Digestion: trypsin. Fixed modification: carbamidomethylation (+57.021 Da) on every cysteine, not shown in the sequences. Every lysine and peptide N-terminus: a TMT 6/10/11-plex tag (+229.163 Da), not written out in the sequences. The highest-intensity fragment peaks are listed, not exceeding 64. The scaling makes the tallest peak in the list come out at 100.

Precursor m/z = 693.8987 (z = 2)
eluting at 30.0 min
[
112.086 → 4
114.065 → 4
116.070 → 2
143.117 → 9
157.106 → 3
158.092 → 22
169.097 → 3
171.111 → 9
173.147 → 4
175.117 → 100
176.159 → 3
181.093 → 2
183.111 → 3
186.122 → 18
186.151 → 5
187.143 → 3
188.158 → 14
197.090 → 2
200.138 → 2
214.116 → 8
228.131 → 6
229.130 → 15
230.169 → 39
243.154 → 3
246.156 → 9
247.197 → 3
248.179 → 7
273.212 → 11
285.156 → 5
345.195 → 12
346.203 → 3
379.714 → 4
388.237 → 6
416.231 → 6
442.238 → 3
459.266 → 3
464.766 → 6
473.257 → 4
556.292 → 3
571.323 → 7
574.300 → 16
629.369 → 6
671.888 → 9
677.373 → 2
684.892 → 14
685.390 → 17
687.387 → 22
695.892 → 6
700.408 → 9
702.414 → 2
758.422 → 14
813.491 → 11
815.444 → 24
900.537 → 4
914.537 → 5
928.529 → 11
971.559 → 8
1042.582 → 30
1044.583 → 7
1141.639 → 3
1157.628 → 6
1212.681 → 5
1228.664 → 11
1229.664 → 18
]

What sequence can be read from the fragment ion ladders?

Precursor m/z = 693.8987, charge = 2+, neutral mass = 1385.783 Da.

The y-ion series, read from the C-terminus, with a start of 19.018 (water plus a proton):
y1 175.117: +156.099 = R
y2 246.156: +71.039 = A
y4 459.266: +213.110 = possibly G + R, or N + V (order not shown)
y6 629.369: +170.103 = possibly A + V, or G + L/I (order not shown)
y7 700.408: +71.039 = A
y8 813.491: +113.083 = L/I
y9 914.537: +101.046 = T
y10 971.559: +57.022 = G
Remaining mass between the last y ion and MH+: 415.23 = possibly W, or A + D, or E + G, after taking off the terminal +229.16 (order not shown)

The b-ion series, read from the N-terminus, with a start of 1.007 (one proton):
b1 345.195: +344.188 = D with the terminal +229.16
b2 416.231: +71.036 = A
b3 473.257: +57.026 = G
b4 574.300: +101.043 = T
b5 687.387: +113.087 = L/I
b6 758.422: +71.035 = A
b7 815.444: +57.022 = G
b8 928.529: +113.085 = L/I
b9 1042.582: +114.053 = N
b10 1141.639: +99.057 = V
b11 1212.681: +71.042 = A
Gap between the last b ion and the whole peptide (MH+, less water): 156.10 = R

Peptide matched to the spectrum: DAGTIAGLNVAR, computed mass 1385.783 Da. The masses do not tell L from I, so that choice is not read from the ladders.

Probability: 99%
What each peak is:
112.086 → imm R-NH3
143.117 → internal GL-CO
157.106 → y1-H2O
158.092 → y1-NH3
171.111 → internal GL
175.117 → y1
186.122 → internal NV-CO
200.138 → internal LN-CO
214.116 → internal NV
228.131 → internal LN
229.130 → y2-NH3
230.169 → whole tag
246.156 → y2
285.156 → internal GLN
345.195 → b1
388.237 → a2
416.231 → b2
442.238 → y4-NH3
459.266 → y4
473.257 → b3
556.292 → b4-H2O
574.300 → b4
629.369 → y6
684.892 → prec-H2O^2
685.390 → prec-NH3^2
687.387 → b5
700.408 → y7
758.422 → b6
813.491 → y8
815.444 → b7
900.537 → a8
914.537 → y9
928.529 → b8
971.559 → y10
1042.582 → b9
1141.639 → b10
1212.681 → b11